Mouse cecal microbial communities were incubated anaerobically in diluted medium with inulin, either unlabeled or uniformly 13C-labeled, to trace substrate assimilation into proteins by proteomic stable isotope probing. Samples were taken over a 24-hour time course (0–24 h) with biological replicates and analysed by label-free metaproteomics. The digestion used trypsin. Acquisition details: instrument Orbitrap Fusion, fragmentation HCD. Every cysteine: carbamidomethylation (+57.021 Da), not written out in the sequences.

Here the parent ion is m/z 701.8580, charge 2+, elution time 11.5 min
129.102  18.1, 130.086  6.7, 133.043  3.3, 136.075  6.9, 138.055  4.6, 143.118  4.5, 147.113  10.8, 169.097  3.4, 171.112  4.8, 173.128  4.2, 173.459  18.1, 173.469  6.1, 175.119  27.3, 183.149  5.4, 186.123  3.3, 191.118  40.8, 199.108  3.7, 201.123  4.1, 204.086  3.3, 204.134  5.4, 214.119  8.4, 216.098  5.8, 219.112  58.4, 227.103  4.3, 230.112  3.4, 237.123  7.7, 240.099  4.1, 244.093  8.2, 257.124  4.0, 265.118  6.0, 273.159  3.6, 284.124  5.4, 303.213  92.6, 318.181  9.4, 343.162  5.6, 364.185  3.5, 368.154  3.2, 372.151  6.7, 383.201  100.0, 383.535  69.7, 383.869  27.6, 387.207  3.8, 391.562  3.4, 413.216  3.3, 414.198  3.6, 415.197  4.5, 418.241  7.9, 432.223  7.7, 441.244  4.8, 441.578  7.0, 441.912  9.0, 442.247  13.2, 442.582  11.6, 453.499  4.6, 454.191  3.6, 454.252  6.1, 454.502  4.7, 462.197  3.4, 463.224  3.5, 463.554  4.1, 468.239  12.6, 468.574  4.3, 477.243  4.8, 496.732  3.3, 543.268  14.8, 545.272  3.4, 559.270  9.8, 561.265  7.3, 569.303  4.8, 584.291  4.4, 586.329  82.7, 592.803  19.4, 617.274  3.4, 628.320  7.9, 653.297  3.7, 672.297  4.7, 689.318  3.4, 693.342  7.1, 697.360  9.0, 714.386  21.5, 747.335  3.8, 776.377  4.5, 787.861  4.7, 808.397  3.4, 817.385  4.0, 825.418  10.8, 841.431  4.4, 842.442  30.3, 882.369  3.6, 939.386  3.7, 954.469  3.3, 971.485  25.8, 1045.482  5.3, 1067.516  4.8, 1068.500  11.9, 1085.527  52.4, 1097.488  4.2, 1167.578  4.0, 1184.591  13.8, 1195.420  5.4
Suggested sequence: FAVNEQQPADKR (confidence 99%)
Mods: none; Backbone bonds with an ion: 10 of 11; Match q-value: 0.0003; Precursor neutral mass: 1401.701 Da
Interpreted peaks: 143.118 is int AV-CO, 169.097 is int PA, 171.112 is int AV, 175.119 is y1, 186.123 is int VN-CO, 191.118 is a2, 214.119 is int VN, 216.098 is int NE-CO, 219.112 is b2, 244.093 is int NE, 257.124 is int QQ, 284.124 is int PAD, 303.213 is y2, 318.181 is b3, 343.162 is int VNE, 372.151 is int NEQ, 413.216 is y7-NH3 2+, 414.198 is int AVNE, 415.197 is b4-NH3, 418.241 is y3, 432.223 is b4, 477.243 is y8-H2O 2+, 543.268 is y9 2+, 561.265 is b5, 569.303 is y5-NH3, 584.291 is y10-NH3 2+, 586.329 is y5, 592.803 is y10 2+, 628.320 is y11 2+, 672.297 is b6-NH3, 689.318 is b6, 693.342 is parent-NH3 2+, 697.360 is y6-NH3, 714.386 is y6, 817.385 is b7, 825.418 is y7-NH3, 842.442 is y7, 954.469 is y8-NH3, 971.485 is y8, 1067.516 is y9-H2O, 1068.500 is y9-NH3, 1085.527 is y9, 1167.578 is y10-NH3, 1184.591 is y10